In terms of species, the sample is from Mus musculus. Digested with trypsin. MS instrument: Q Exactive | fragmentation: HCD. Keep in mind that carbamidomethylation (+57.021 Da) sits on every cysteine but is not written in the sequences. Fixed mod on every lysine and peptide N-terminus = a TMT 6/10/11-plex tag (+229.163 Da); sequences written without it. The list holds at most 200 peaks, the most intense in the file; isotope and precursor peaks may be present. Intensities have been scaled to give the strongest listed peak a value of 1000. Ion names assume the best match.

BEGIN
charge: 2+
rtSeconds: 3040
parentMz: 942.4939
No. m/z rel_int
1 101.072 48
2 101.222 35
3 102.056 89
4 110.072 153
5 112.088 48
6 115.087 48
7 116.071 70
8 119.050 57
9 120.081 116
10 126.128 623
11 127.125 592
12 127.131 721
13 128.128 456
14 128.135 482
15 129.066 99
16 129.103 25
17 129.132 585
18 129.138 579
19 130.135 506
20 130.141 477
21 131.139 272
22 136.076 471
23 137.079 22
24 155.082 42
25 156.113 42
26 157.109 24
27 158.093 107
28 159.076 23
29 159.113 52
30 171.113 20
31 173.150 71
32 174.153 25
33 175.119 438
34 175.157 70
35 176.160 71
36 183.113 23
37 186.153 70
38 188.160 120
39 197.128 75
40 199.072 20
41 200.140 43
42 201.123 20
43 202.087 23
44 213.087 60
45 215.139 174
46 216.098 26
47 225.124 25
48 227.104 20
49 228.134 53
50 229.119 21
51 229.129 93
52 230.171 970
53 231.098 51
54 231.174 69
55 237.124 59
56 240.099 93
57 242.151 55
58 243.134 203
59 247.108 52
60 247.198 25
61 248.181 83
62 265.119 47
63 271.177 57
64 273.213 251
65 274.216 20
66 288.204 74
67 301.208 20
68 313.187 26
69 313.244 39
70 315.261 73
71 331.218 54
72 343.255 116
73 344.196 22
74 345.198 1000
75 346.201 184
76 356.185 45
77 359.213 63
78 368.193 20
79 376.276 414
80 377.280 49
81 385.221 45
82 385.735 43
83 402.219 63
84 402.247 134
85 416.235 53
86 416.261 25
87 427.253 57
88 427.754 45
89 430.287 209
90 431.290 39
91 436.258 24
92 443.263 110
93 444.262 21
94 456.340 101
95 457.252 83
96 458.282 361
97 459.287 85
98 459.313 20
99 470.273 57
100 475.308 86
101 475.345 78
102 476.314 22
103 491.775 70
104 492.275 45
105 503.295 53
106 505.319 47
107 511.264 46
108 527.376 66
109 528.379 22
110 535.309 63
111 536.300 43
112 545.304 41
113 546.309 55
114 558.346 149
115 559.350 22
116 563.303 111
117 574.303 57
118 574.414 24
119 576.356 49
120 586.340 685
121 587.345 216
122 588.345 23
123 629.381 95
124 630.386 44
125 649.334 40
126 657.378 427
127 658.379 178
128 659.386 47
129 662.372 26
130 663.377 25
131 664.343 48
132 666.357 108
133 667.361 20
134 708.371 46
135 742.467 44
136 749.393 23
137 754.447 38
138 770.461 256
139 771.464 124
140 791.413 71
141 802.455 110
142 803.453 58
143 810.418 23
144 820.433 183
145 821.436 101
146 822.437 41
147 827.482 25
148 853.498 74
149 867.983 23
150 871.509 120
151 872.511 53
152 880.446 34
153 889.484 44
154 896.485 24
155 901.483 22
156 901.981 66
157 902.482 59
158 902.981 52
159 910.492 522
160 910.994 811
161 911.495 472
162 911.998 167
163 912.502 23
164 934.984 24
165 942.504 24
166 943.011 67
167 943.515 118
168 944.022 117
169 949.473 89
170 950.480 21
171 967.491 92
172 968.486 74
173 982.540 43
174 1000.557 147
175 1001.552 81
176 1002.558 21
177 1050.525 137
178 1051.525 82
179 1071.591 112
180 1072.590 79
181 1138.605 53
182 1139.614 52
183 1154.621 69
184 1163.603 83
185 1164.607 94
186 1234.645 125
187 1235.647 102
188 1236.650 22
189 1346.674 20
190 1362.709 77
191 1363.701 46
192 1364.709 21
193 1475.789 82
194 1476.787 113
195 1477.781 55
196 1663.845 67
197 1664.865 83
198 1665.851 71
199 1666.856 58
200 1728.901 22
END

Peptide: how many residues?
14 residues long.

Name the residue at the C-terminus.
R, that is, arginine.

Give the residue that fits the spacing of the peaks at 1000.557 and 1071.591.
A gap of 71.034 fits alanine (A), residue mass 71.037.

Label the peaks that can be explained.
175.119: y1 | 288.204: y2 | 402.247: y3 | 503.295: y4 | 666.357: y5 | 345.198: b1 | 458.282: b2 | 586.340: b3 | 657.378: b4 | 770.461: b5 | 871.509: b6 | 1000.557: b7 | 1071.591: b8 | 157.109: y1-H2O | 158.093: y1-NH3 | 271.177: y2-NH3 | 385.221: y3-NH3 | 649.334: y5-NH3 | 749.393: y6-CH4SO | 820.433: y7-CH4SO | 949.473: y8-CH4SO | 1050.525: y9-CH4SO | 1163.603: y10-CH4SO | 1234.645: y11-CH4SO | 1362.709: y12-CH4SO | 1475.789: y13-CH4SO | 853.498: b6-H2O | 982.540: b7-H2O | 1154.621: b9-CH4SO | 430.287: a2 | 558.346: a3 | 629.381: a4 | 742.467: a5 | 910.492: prec-CH4SO²⁺ | 313.187: int LQA | 101.072: immonium Q | 102.056: immonium E | 112.088: immonium R-NH3 | 136.076: immonium Y | 230.171: whole tag | 126.128: tag reporter | 127.125: tag reporter | 127.131: tag reporter | 128.128: tag reporter | 128.135: tag reporter | 129.132: tag reporter | 129.138: tag reporter | 130.135: tag reporter | 130.141: tag reporter | 131.139: tag reporter | 137.079: immonium Y 13C | 231.174: whole tag 13C | 346.201: b1 13C | 431.290: a2 13C | 459.287: b2 13C | 559.350: a3 13C | 587.345: b3 13C | 588.345: b3 13C2 | 630.386: a4 13C | 658.379: b4 13C | 659.386: b4 13C2 | 667.361: y5 13C | 771.464: b5 13C | 821.436: y7-CH4SO 13C | 822.437: y7-CH4SO 13C2 | 872.511: b6 13C | 910.994: prec-CH4SO²⁺ 13C | 911.495: prec-CH4SO²⁺ 13C2 | 911.998: prec-CH4SO²⁺ 13C3 | 950.480: y8-CH4SO 13C | 1001.552: b7 13C | 1002.558: b7 13C2 | 1051.525: y9-CH4SO 13C | 1072.590: b8 13C | 1164.607: y10-CH4SO 13C | 1235.647: y11-CH4SO 13C | 1236.650: y11-CH4SO 13C2 | 1363.701: y12-CH4SO 13C | 1364.709: y12-CH4SO 13C2 | 1476.787: y13-CH4SO 13C | 1477.781: y13-CH4SO 13C2

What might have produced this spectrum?
DLQALTEAM[Oxidation]YTNLR
ID confidence: 99%

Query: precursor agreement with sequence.
The m/z calculates to 942.4904, so the error is +3.8 ppm.

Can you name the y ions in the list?
y1, y2, y3, y4 and y5.

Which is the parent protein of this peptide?
Prostacyclin synthase (Ptgis, O35074), residues 133 to 146.

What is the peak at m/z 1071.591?
The peak at m/z 1071.591 is the ion b8, which here means the first 8 residues (DLQALTEA), charge 1+.